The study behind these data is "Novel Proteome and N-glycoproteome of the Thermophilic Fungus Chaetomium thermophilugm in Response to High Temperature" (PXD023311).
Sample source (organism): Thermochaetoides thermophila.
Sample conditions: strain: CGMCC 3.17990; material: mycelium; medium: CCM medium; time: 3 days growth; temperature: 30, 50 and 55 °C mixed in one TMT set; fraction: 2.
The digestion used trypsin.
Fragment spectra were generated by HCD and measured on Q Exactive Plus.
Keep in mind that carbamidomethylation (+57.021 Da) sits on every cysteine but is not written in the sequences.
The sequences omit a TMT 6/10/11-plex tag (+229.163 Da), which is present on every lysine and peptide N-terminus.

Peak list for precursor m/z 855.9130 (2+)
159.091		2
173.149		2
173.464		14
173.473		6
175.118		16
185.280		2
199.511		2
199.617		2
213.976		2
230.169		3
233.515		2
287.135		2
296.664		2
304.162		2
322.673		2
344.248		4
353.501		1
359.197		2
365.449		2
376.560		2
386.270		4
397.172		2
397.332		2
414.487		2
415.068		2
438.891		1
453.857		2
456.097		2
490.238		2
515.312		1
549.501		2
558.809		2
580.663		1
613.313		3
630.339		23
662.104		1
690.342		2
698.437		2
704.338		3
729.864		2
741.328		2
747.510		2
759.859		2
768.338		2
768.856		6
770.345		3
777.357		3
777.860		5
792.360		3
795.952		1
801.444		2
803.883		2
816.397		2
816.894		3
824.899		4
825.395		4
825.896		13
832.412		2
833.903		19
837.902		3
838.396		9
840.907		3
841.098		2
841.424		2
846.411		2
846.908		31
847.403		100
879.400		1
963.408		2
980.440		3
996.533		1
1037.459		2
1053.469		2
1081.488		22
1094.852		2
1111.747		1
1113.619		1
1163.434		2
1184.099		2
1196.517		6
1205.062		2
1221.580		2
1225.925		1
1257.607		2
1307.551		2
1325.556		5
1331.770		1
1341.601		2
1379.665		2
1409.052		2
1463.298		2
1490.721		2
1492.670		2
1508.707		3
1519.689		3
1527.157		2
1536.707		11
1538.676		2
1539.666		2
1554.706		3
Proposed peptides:
1. REDTTSGGTSWER [firm]
Molecular formula: C67[13C]4H112N21[15N]O27; Calculated monoisotopic mass: 1709.8172 Da; Precursor mass error: -3.3 ppm; Bonds covered: 9 of 12; Source protein: Clathrin light chain (CTHT_0067810, G0SGW5); Taxon: Chaetomium thermophilum; Measured neutral mass: 1709.811 Da; Order taken from the database: G7-S10
Explained peaks: 847.40 -> precursor-NH3(2+), 846.91 -> precursor-H2O(2+), 630.34 -> b3, 1081.49 -> y10, 175.12 -> y1, 1536.71 -> b12, 1196.52 -> y11, 768.86 -> b12(2+), 1325.56 -> y12, 386.27 -> b1, 230.17 -> cleaved tag, 704.34 -> b11(2+), 1508.71 -> a12, 792.36 -> y7, 980.44 -> y9, 1519.69 -> b12-NH3, 613.31 -> b3-NH3, 1307.55 -> y12-H2O, 159.09 -> immonium W, 759.86 -> b12-H2O(2+), 287.14 -> y2-NH3, 304.16 -> y2, 490.24 -> y3, 1221.58 -> b10, 963.41 -> y9-NH3, 879.40 -> y8, 515.31 -> b2